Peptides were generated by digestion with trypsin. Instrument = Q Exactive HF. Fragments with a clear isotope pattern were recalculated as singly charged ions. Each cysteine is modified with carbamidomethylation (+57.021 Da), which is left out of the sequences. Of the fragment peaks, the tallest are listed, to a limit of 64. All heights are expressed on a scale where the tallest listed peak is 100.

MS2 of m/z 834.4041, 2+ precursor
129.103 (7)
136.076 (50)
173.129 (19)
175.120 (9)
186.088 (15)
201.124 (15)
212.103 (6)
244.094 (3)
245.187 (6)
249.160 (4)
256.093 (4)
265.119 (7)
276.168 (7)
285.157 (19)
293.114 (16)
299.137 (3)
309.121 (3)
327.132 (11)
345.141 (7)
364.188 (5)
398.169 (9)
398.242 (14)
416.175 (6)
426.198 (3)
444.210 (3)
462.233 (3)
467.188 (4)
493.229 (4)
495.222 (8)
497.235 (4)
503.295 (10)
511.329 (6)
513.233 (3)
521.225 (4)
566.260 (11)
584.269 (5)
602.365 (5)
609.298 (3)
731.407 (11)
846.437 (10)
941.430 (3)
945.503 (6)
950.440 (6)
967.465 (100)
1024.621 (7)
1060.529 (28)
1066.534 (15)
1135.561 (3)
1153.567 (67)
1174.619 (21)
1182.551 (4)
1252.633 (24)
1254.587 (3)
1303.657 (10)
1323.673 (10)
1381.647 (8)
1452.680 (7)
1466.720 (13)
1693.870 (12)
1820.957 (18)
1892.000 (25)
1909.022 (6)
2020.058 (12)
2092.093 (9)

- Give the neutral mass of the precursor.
  1666.794 Da, from (m/z − 1.00728) × 2.

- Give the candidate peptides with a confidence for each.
  - ADGTAVSVPNFFGETR (very strong)

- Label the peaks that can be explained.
  * 175.120 = y1
* 244.094 = b3
* 276.168 = y2
* 327.132 = b4-H2O
* 345.141 = b4
* 398.169 = b5-H2O
* 416.175 = b5
* 462.233 = y4
* 497.235 = b6-H2O
* 584.269 = b7-H2O
* 609.298 = y5
* 950.440 = y8-NH3
* 967.465 = y8
* 1066.534 = y9
* 1135.561 = y10-H2O
* 1153.567 = y10
* 1252.633 = y11
* 1323.673 = y12

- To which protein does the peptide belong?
  Alanine dehydrogenase (SRIMR7_37745, A0ABY3ZEW4), residues 316 to 331.

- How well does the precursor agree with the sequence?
  The calculated m/z equals 834.4048; accordingly, the error equals -0.9 ppm.

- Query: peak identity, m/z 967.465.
  m/z 967.465: y8, the last 8 residues (PNFFGETR), charge 1+.

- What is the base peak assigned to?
  Peak m/z 967.465 -> y8: the last 8 residues (PNFFGETR), charge 1+.